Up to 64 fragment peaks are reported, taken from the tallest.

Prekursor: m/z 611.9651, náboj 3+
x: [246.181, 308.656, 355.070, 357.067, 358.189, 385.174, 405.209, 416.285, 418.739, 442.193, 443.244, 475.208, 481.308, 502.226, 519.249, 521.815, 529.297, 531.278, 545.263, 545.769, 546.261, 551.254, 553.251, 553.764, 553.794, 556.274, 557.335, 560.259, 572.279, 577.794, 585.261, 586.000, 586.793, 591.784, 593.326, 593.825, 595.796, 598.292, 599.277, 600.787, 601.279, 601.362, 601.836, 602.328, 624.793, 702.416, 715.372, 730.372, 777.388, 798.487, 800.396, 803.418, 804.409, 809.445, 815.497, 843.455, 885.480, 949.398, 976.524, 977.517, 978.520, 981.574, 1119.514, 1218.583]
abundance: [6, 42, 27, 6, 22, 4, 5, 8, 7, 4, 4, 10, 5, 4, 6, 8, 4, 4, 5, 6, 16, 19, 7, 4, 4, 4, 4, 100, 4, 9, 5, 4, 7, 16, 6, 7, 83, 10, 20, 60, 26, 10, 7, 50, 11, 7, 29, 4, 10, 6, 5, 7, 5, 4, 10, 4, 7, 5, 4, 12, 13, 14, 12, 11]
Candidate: SFTTHM[+15.9949]VEGIVPNTER
Confidence: strong, 90%
Lower-ranked matches: none close
Modifications: oxidation on M6 | Elemental formula: C78H124N22O27S | Precursor error: +0.4 ppm | Intensity explained: 44% | Cleavages seen: 6 of 15 | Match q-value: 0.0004 | Residues the ladder does not order: S1-F2, T3-E8, G9-I10, T14-R16
Identified fragments:
* 308.656 = y5^2
* 358.189 = y6^2
* 405.209 = y3
* 442.193 = internal PNTE
* 443.244 = y8^2
* 475.208 = b8^2
* 502.226 = y4-17
* 519.249 = y4
* 551.254 = b10-18^2
* 560.259 = b10^2
* 598.292 = y5-18
* 599.277 = y5-17
* 600.787 = b11-18^2
* 715.372 = y6
* 800.396 = y14^2
* 885.480 = y8
* 949.398 = b8
* 1119.514 = b10
* 1218.583 = b11

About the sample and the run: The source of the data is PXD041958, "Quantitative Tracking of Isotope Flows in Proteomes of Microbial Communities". The proteins were cleaved with trypsin. MS instrument: LTQ Orbitrap Velos | fragmentation: CID.